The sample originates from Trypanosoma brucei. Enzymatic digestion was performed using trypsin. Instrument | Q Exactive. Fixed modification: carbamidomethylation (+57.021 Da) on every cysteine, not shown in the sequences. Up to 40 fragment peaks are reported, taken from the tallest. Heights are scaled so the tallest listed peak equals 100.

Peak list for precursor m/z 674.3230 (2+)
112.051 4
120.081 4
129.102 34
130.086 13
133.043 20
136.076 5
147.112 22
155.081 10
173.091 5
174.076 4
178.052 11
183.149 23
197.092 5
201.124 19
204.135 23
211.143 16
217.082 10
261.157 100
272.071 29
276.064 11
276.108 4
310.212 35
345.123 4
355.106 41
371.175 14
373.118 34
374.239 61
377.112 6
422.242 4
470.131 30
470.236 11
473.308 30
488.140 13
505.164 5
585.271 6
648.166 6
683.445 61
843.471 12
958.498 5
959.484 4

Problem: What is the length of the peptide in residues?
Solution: 13 residues in total.

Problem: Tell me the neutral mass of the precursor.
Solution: 1346.631 Da = 2 × (m/z − 1.00728).

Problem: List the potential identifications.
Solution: CGATDCPIVIGGK, 99%

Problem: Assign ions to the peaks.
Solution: y1 = 147.112, y2 = 204.135, y3 = 261.157, y4 = 374.239, y5 = 473.308, y7 = 683.445, y8 = 843.471, y8²⁺ = 422.242, y9 = 958.498, b5 = 505.164, y1-H2O = 129.102, y1-NH3 = 130.086, a1 = 133.043, int(AT-H2O) = 155.081, int(AT) = 173.091, int(PI-CO) = 183.149, int(PI) = 211.143, int(TD) = 217.082, int(DC) = 276.064, int(PIV) = 310.212, int(CPI) = 371.175, int(DCP) = 373.118, int(TDC) = 377.112

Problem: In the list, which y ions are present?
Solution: y1, y2, y3, y4, y5, y7, y8 and y9.